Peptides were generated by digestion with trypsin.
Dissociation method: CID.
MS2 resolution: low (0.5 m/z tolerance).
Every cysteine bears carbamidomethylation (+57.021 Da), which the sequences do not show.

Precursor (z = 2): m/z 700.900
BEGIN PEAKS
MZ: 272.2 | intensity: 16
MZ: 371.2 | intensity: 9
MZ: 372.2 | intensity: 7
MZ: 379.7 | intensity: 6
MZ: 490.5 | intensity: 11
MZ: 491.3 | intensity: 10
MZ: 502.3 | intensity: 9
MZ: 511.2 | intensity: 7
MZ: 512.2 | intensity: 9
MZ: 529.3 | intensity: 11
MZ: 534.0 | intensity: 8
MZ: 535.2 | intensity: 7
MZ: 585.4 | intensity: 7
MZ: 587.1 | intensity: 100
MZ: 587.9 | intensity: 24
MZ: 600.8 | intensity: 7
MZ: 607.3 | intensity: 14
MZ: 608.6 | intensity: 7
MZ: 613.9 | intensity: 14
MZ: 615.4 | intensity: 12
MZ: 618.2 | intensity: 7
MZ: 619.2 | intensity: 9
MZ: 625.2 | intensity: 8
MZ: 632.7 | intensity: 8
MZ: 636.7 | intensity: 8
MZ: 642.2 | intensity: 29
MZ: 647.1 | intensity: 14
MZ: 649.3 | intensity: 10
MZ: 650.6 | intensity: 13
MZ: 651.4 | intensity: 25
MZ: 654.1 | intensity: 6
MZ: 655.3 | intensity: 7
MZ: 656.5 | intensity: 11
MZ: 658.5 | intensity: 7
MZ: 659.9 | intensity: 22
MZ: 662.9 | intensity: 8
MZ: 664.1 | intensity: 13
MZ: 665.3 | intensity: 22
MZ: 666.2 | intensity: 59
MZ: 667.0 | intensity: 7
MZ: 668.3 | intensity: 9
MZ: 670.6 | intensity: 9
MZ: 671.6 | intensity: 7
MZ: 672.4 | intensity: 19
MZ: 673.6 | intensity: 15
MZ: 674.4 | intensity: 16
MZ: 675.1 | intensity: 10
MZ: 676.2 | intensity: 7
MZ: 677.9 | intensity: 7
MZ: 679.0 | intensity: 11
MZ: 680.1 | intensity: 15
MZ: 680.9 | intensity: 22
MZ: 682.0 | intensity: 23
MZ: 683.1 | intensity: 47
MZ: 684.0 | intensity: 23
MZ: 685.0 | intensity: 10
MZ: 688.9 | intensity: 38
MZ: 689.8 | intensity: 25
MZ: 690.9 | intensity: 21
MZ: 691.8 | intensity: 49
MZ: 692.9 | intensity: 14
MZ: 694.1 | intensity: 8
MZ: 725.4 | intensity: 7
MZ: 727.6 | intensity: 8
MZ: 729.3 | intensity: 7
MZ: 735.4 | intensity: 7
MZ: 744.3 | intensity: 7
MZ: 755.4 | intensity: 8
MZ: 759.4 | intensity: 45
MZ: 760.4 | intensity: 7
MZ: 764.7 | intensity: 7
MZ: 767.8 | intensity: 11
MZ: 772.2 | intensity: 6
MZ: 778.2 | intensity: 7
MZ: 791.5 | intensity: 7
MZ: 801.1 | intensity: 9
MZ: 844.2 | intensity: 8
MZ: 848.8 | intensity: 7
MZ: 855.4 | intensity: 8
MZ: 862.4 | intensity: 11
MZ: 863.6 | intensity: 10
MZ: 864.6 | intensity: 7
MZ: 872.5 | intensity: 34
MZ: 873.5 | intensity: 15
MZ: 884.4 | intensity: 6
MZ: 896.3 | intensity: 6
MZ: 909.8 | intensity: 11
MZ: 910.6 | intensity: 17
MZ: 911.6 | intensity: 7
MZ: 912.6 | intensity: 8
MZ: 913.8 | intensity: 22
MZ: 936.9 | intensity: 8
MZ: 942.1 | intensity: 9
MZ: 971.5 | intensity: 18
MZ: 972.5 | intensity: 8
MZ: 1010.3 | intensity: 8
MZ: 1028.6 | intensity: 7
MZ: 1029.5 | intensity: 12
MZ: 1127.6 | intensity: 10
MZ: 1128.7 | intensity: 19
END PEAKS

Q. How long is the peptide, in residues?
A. A total of 14 residues.

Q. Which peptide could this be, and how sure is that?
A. LGMGAVISGLEVVR [secure]

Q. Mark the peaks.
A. 502.3 [y4+]; 511.2 [b6-H2O+]; 529.3 [b6+]; 615.4 [y5+]; 642.2 [b7+]; 655.3 [y6-NH3+]; 672.4 [y6+]; 691.8 [parent-H2O++]; 729.3 [b8+]; 759.4 [y7+]; 760.4 [y7+ M+1]; 855.4 [y8-NH3+]; 872.5 [y8+]; 873.5 [y8+ M+1]; 971.5 [y9+]; 972.5 [y9+ M+1]; 1010.3 [b11-H2O+]; 1028.6 [b11+]; 1127.6 [b12+]

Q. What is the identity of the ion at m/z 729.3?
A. At m/z 729.3 the ion is b8+, which denotes the first 8 residues (LGMGAVIS), charge 1+.

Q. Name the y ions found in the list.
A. y4, y5, y6, y7, y8 and y9.